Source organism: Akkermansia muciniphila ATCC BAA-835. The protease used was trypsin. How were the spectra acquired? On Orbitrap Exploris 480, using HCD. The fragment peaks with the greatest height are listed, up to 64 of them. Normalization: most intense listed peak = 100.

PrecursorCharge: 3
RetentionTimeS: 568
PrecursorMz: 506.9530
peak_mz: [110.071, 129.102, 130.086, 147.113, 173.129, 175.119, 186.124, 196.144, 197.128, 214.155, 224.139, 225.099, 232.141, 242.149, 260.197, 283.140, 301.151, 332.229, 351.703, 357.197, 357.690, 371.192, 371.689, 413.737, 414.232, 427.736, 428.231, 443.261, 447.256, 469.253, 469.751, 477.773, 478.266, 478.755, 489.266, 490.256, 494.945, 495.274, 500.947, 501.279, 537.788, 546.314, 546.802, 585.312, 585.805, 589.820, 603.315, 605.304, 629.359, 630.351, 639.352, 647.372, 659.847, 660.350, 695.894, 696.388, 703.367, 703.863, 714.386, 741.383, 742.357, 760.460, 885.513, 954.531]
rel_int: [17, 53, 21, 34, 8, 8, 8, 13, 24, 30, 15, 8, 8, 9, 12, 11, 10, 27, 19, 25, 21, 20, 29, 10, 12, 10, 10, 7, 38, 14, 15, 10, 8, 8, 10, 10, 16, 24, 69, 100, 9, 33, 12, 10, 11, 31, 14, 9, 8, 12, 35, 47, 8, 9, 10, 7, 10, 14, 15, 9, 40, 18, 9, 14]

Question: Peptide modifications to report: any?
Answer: Yes. To be listed: deamidation on N11.

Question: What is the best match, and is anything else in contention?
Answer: QLVSHGHITVN[Deamidated]GKK (99%)

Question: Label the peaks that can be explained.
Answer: 110.071 imm H | 129.102 y1-H2O | 130.086 y1-NH3 | 147.113 y1 | 186.124 GK internal | 214.155 a2 | 224.139 b2-H2O | 225.099 SH internal | 242.149 b2 | 301.151 N[Deamidated]GK internal | 332.229 y3 | 371.192 b7-H2O++ | 371.689 b7-NH3++ | 427.736 b8-H2O++ | 428.231 b8-NH3++ | 447.256 y4 | 477.773 y9++ | 478.755 b9-NH3++ | 500.947 precursor-H2O+++ | 501.279 precursor-NH3+++ | 537.788 y10-NH3++ | 585.312 b11-H2O++ | 589.820 y11++ | 605.304 b6-NH3 | 629.359 y6-H2O | 630.351 y6-NH3 | 639.352 y12++ | 647.372 y6 | 695.894 y13++ | 741.383 b7-H2O | 742.357 b7-NH3 | 760.460 y7 | 954.531 y9